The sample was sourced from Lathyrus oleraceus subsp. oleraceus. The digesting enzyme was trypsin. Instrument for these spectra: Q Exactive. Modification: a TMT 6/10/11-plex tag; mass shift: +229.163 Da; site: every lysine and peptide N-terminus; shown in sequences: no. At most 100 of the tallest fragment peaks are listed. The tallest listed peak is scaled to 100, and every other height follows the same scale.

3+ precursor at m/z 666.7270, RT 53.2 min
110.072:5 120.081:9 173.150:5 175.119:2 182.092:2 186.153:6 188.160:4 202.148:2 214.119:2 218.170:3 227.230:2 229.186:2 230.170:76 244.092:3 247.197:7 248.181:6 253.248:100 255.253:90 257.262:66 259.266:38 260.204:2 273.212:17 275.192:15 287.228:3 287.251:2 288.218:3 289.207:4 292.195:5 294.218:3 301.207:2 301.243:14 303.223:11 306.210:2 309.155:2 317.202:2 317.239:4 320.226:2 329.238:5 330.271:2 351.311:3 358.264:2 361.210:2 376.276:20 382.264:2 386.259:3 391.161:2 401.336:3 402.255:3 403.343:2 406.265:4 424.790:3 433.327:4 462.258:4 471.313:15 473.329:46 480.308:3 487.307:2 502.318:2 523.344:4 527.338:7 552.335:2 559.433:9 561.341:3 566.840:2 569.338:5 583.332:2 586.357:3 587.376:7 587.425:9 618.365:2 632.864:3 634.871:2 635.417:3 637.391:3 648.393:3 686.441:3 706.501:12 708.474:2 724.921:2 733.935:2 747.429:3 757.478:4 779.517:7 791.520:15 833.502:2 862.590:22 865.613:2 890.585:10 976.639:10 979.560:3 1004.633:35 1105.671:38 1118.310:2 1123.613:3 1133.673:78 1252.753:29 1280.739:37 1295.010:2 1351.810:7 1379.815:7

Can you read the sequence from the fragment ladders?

Neutral precursor mass: 1997.159 Da, from m/z 666.7270 at charge 3+.

Take water plus a proton (19.018) as the start and read the y series from the C-terminus:
y1 376.276: +357.258 = K(+229.16)
y2 473.329: +97.053 = P
y3 587.376: +114.047 = N
Last y ion to MH+: 1410.79 = a stretch of undetermined residues

b series, reading in from the N-terminus, initial value a proton (1.007):
b1 587.425: +586.418 = K(+229.16) with the terminal +229.16
b3 791.520: +204.095 = maybe F + G; order not shown
b4 890.585: +99.065 = V
b5 1004.633: +114.048 = N
b6 1133.673: +129.040 = E
b7 1280.739: +147.066 = F

From b 1280.739, y 587.376 and the neutral mass: 131.06 = M

That gives K[204.095 Da]VNEFMNPK; these steps do not settle the rest.

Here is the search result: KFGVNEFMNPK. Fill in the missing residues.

FG weighs 204.090, for the gap of 204.095.
Peptide mass: 1997.138 Da (calculated).

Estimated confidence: 0.90
Fragment assignments:
ion	m/z
imm F	120.081
cleaved tag	230.170
b1++	294.218
y1-H2O	358.264
y1	376.276
int. NEF	391.161
y2	473.329
a1	559.433
y3	587.376
b1	587.425
a2	706.501
b3	791.520
a4	862.590
b4	890.585
a5	976.639
b5	1004.633
a6	1105.671
b6	1133.673
a7	1252.753
b7	1280.739